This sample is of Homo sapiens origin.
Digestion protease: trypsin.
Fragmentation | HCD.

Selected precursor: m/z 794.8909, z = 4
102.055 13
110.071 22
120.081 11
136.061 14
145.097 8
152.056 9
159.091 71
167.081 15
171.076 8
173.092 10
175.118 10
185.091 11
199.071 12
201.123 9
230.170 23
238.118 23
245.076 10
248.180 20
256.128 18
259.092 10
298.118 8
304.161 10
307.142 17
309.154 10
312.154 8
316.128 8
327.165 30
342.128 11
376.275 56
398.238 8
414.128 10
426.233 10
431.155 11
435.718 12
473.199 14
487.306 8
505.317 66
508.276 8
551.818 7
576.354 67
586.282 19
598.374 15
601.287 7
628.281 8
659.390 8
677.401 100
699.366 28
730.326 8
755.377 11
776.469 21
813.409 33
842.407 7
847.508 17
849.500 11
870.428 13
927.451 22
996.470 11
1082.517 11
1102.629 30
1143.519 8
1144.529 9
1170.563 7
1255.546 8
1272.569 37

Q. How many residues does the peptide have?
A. Number of residues: 25.

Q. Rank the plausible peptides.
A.
1) (+229.16)-Y(+79.97)ILNGGSEEWEDLTSAPSAAVTAEK(+229.16): very high, 99%

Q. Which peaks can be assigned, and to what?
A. 102.055 [imm E] | 145.097 [internal-TA-CO] | 159.091 [imm W] | 167.081 [internal-PS-H2O] | 173.092 [internal-TA] | 185.091 [internal-PS] | 201.123 [internal-VT] | 230.170 [tag ion] | 238.118 [internal-SAP-H2O] | 245.076 [internal-ED] | 256.128 [internal-SAP] | 259.092 [internal-EE] | 298.118 [internal-EW-H2O] | 316.128 [internal-EW] | 327.165 [internal-APSA] | 376.275 [y1+] | 398.238 [internal-ILNG] | 426.233 [internal-PSAAV] | 431.155 [internal-WED] | 473.199 [b1+] | 487.306 [y2-H2O+] | 505.317 [y2+] | 551.818 [y9++] | 576.354 [y3+] | 586.282 [b2+] | 659.390 [y4-H2O+] | 677.401 [y4+] | 699.366 [b3+] | 776.469 [y5+] | 813.409 [b4+] | 847.508 [y6+] | 870.428 [b5+] | 927.451 [b6+] | 996.470 [b7-H2O+] | 1102.629 [y9+] | 1143.519 [b8+] | 1144.529 [b8+ 13C] | 1255.546 [b9-NH3+] | 1272.569 [b9+]

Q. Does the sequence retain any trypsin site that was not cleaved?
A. None present.

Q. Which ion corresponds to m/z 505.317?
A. m/z 505.317: y2+, the last 2 residues (EK), charge 1+.

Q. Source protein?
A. Tyrosine-protein kinase Mer (MERTK, Q12866), residues 929 to 953.

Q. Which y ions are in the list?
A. y1, y2, y3, y4, y5, y6 and y9.